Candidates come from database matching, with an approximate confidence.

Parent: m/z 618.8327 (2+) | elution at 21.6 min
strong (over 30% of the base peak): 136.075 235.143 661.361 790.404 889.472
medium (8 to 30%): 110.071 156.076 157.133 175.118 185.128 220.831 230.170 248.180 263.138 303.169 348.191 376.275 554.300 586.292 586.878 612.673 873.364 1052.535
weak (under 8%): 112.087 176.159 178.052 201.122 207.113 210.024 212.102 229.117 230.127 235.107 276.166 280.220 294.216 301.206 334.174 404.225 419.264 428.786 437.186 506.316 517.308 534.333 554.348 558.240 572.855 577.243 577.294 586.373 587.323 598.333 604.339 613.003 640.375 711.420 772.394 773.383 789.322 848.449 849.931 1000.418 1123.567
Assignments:
| m/z | ion |
|---|---|
| 136.08 | imm. Y |
| 790.40 | y7 |
| 661.36 | y6 |
| 235.14 | int YV-CO |
| 889.47 | y8 |
| 348.19 | b3 |
| 185.13 | b2 |
| 157.13 | a2 |
| 175.12 | y1 |
| 1052.54 | y9 |
| 263.14 | int YV |
| 772.39 | y7-H2O |
| 604.34 | y5 |
| 235.11 | int AY |
| 1123.57 | y10 |
| 276.17 | y2 |
| 517.31 | y4 |
| 207.11 | int AY-CO |
| 404.23 | y3 |
| 229.12 | int VE |
| 334.17 | int AYV |
| 773.38 | y7-NH3 |
| 112.09 | imm. R-NH3 |
| 201.12 | int SL |
Candidates:
1. LAYVEGSLQTR, confident
Mods: none
Chemical formula: C54H89N15O18
Error: -0.1 ppm
Bonds covered: 10 of 10
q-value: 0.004
Source protein: Single-stranded DNA-binding protein (DQK91_13305, A0A6P1ZJ08)
Taxon: Oceanidesulfovibrio marinus
Neutral mass: 1235.651 Da
Residues the ladder does not order: none

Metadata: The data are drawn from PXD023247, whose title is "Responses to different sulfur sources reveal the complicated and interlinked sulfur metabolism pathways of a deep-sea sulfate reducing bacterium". Material from Oceanidesulfovibrio marinus was analysed. Sample details: run type: fraction series; strain: CS1; material: cells. Protease used: trypsin. Acquisition: HCD on Q Exactive Plus.